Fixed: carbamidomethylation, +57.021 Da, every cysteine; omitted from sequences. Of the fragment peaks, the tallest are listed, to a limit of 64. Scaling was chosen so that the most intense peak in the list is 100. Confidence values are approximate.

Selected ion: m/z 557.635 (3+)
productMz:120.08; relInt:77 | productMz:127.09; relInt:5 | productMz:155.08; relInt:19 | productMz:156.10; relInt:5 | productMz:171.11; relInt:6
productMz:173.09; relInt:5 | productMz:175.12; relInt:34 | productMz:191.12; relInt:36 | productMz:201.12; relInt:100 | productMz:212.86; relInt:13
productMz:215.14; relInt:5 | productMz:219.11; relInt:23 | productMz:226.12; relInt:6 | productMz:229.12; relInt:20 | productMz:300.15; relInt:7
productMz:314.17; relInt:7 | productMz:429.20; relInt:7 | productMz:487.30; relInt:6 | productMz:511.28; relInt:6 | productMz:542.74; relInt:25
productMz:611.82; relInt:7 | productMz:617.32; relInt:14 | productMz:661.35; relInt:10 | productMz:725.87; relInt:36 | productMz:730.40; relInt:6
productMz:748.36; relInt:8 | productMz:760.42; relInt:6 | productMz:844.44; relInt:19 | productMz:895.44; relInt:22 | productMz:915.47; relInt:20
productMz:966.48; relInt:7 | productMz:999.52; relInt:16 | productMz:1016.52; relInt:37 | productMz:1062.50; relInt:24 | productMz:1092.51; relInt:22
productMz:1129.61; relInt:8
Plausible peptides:
  DIAEIITANGFTLHR | 0.99
Modifications: none | Formula: C74H119N21O23 | Calculated monoisotopic mass: 1669.8788 Da | Share of listed intensity explained: 38% | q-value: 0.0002 | Organism: Brucella abortus | Observed mass: 1669.883 Da
Matched peaks:
175.12  y1
730.40  y6
844.44  y7
915.47  y8
1016.52  y9
1129.61  y10
229.12  b2
300.15  b3
429.20  b4
999.52  y9-NH3
314.17  IAE internal
120.08  F immonium

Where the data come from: The material is from Brucella abortus. Proteins were digested with trypsin. Acquisition was done on Q Exactive.